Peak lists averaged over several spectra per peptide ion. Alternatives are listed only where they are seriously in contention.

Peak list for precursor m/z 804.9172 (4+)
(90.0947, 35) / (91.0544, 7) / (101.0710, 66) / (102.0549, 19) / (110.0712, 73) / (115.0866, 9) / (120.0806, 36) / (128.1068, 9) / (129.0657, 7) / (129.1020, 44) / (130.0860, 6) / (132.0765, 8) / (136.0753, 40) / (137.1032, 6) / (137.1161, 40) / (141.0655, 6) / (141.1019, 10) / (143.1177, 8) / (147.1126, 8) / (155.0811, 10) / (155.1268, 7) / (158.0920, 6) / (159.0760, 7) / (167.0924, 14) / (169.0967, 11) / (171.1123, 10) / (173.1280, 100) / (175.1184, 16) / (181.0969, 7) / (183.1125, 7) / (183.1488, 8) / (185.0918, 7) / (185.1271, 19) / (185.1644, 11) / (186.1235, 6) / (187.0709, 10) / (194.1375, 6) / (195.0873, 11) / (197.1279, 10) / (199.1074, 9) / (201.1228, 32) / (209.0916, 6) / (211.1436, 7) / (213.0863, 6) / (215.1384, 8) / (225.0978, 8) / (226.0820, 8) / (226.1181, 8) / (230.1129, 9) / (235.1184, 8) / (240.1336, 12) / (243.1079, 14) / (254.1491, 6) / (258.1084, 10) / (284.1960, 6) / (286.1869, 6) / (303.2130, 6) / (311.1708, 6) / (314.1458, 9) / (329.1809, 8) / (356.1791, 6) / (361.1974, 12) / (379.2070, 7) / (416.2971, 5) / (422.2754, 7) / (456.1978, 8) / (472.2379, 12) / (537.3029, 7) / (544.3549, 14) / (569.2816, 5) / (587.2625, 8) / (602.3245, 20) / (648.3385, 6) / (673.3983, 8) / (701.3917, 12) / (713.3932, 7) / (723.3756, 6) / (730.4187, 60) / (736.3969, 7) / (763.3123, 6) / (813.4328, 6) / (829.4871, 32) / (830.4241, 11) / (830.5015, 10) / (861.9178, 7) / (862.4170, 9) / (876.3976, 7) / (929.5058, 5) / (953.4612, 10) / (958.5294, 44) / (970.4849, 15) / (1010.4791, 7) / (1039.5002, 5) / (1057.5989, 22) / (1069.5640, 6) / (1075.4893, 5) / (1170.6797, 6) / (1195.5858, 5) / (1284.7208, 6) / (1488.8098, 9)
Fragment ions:
101.0710 → imm. Q
102.0549 → imm. E
110.0712 → imm. H
120.0806 → imm. F
129.0657 → internal GA
129.1020 → y1-H2O
130.0860 → y1-NH3
136.0753 → imm. Y
143.1177 → internal LG-CO
147.1126 → y1
159.0760 → internal GE-CO
167.0924 → internal HG-CO
171.1123 → internal LG
173.1280 → a2
183.1125 → b2-H2O
183.1488 → internal PL-CO
185.1271 → internal AL
187.0709 → internal GE
195.0873 → internal HG
201.1228 → b2
211.1436 → internal PL
226.1181 → internal QP
230.1129 → internal EQ-CO
258.1084 → internal EQ
286.1869 → y2-NH3
303.2130 → y2
311.1708 → b3-H2O
329.1809 → b3
416.2971 → y3
456.1978 → internal HGFN
544.3549 → y4
673.3983 → y5
713.3932 → y6-NH3
730.4187 → y6
736.3969 → y13-NH3++
813.4328 → y14++
829.4871 → y7
830.5015 → y7 iso1
958.5294 → y8
1057.5989 → y9
1170.6797 → y10
1284.7208 → y11
1488.8098 → y13
Match: TVQPLM[+15.9949]KDGAALGYS[+43.0058]HGFNIVEVGEQIRK (prob. 95%)
Mods: oxidation on M6 and carbamylation on S15; Explained intensity: 61%

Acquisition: Organism of origin: Escherichia coli. MS/MS fragmentation: HCD.